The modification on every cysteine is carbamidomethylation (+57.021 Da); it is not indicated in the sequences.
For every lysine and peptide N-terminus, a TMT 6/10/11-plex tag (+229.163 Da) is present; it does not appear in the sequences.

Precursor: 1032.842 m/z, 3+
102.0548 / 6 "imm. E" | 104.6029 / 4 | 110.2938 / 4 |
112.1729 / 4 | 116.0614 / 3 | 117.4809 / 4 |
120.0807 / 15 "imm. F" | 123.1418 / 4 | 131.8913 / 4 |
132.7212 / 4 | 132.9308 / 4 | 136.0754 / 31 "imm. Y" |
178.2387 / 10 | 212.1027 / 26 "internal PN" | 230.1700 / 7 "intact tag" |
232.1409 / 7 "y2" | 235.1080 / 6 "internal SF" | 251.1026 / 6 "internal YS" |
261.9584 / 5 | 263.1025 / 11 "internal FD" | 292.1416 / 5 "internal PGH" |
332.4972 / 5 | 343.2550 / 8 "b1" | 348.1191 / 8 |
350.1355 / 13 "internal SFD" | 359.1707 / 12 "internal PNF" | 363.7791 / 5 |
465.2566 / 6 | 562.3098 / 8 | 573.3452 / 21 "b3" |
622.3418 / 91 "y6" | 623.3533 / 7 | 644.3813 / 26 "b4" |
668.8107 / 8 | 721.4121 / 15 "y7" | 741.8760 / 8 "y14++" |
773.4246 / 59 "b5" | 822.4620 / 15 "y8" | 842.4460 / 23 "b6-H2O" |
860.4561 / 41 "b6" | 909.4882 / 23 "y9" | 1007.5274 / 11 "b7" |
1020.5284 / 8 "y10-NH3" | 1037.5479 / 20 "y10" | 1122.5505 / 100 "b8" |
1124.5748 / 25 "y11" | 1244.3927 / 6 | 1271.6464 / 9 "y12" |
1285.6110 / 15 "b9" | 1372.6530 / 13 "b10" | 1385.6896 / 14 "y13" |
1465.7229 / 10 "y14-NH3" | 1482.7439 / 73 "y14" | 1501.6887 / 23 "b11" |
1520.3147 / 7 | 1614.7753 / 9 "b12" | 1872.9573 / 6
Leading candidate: LTEAESFDYSEIPNFSQSTVPGHVGR
Probability: 0.99
Molecular formula: C134[13C]4H207N34[15N]O46; Theoretical neutral mass: 3095.5039 Da; Protein: Purine nucleoside phosphorylase (PNP, A0ABI7XWD4); Position in protein: 56-81; Taxon: Felis catus; Residues whose order the peaks leave open: T2-E3, P21-V24, G25-R26

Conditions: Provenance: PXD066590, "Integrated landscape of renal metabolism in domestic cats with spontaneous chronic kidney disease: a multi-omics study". The material is from Felis catus. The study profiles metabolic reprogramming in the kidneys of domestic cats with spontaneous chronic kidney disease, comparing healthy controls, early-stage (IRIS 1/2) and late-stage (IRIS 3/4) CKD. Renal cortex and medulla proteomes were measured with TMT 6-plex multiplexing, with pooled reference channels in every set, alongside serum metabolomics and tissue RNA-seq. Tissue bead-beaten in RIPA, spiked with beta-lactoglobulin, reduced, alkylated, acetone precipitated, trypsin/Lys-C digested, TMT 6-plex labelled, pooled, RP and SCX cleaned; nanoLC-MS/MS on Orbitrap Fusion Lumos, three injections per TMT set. Conditions of this sample: material: kidney medulla. Protease used: trypsin. The instrument was Orbitrap Fusion Lumos.